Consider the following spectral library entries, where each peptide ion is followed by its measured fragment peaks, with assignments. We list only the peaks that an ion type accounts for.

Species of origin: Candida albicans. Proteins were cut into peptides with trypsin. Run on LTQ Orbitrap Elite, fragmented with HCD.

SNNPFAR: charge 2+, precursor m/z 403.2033
112.0879 5 imm R-NH3
120.0816 11 imm F
158.0931 6 y1-NH3
174.0882 11 a2
175.1201 46 y1
184.0730 11 b2-H2O
185.0569 26 b2-NH3
202.0835 57 b2
217.1345 9 int. PF-CO
229.1302 4 y2-NH3
245.1301 6 int. PF
245.6436 17 y4²⁺
246.1596 17 y2
299.1003 10 b3-NH3
316.1273 4 b3
316.1671 4 int. PFA
393.2269 21 y3
473.2582 8 y4-NH3
490.2805 100 y4
587.2990 9 y5-NH3
604.3239 42 y5
ID confidence: near certain

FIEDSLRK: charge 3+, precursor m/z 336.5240
102.0558 5 imm E
112.0878 2 imm R-NH3
120.0816 100 imm F
129.1030 9 y1-H2O
130.0870 6 y1-NH3
147.1135 11 y1
173.1293 5 int. SL-CO
183.1136 2 int. SL-H2O
200.1403 6 y3-NH3²⁺
201.1242 3 int. SL
215.1400 8 int. IE-CO
233.1659 11 a2
243.1349 3 int. IE
252.1697 5 y4²⁺
261.1598 2 b2
286.1876 3 y2-NH3
303.2150 4 y2
309.6832 2 y5²⁺
365.1997 10 y6-H2O²⁺
374.2052 2 y6²⁺
486.3083 1 y4-NH3
503.3323 11 y4
618.3601 13 y5
729.3932 2 y6-H2O
747.4030 11 y6
ID confidence: near certain

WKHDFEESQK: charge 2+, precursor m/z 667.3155
101.0718 6 imm Q
102.0560 4 imm E
110.0723 57 imm H
120.0816 4 imm F
129.1032 100 y1-H2O
130.0872 13 y1-NH3
147.1138 20 y1
159.0927 17 imm W
258.1459 15 y2-NH3
298.1565 20 b2-NH3
315.1832 7 b2
362.2053 6 y3
491.2491 3 y4
510.2285 15 y8²⁺
529.2067 3 int. HDFE
574.2761 6 y9²⁺
620.2884 3 y5
658.7984 3 prec-NH3²⁺
767.3610 7 y6
882.3901 10 y7
1019.4503 22 y8
ID confidence: near certain

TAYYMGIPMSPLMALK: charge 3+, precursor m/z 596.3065
104.0537 14 imm M
129.1033 36 y1-H2O
130.0870 20 y1-NH3
136.0766 100 imm Y
145.0981 22 a2
147.1138 39 y1
173.0934 18 b2
260.1988 11 y2
298.1780 9 int. SPL
316.1344 19 int. PMS
331.2365 12 y3
336.1578 14 b3
342.1882 11 int. IPM
352.1343 10 int. YMG
413.2259 18 int. PLMA
462.2780 13 y4
494.2746 11 y9²⁺
579.3279 16 y11²⁺
669.2754 10 b6-H2O
672.4189 30 y6
759.4464 38 y7
890.4893 12 y8
987.5479 25 y9
ID confidence: near certain

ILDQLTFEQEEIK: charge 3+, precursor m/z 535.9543
101.0720 13 imm Q
102.0560 16 imm E
120.0818 100 imm F
129.1032 35 y1-H2O
130.0872 15 y1-NH3
147.1138 32 y1
199.1818 54 a2
227.1771 28 b2
260.1980 10 y2
357.1801 10 int. LDQ
371.2322 9 y3-H2O
470.2635 7 b4
518.2880 10 y4
646.3483 8 y5
775.3891 10 y6
922.4577 6 y7
ID confidence: near certain